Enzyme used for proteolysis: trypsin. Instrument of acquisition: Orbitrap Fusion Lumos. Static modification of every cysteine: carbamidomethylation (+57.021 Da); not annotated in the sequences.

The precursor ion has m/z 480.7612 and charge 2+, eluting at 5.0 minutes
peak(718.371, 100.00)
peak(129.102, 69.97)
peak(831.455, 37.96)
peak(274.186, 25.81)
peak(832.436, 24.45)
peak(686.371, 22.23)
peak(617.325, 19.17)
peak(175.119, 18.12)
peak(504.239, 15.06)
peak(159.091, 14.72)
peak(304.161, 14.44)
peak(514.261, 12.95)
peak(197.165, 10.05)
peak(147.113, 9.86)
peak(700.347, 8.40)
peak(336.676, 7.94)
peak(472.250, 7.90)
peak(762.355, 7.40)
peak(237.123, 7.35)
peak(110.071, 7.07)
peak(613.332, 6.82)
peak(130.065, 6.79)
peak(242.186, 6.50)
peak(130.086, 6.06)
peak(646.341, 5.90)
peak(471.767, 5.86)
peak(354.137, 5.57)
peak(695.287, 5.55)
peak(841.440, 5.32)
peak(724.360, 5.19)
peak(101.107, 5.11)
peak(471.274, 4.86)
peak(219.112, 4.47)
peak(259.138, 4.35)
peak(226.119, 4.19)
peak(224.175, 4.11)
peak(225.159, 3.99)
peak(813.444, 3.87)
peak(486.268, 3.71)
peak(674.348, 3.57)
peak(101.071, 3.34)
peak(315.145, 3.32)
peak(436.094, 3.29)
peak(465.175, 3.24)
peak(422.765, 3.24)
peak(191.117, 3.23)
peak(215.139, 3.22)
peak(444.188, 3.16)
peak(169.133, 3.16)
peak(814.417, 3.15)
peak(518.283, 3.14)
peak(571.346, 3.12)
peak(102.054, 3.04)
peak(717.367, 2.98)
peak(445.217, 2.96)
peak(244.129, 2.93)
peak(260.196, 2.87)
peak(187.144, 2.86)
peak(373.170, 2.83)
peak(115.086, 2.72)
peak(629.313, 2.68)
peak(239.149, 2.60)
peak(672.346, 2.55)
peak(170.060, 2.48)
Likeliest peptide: KWQELEK
Estimated confidence: 0.85
Modified residues: none; Chemical formula: C44H69N11O13; Mass error: +0.2 ppm; Backbone bonds with an ion: 3 of 6; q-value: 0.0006
Marked peaks: y1 at 147.11, y4 at 518.28, y5 at 646.34, b6 at 814.42, y1-H2O at 129.10, y1-NH3 at 130.09, y5-NH3 at 629.31, a1 at 101.11, p-NH3++ at 472.25, Imm-Q at 101.07, Imm-E at 102.05, Imm-W at 159.09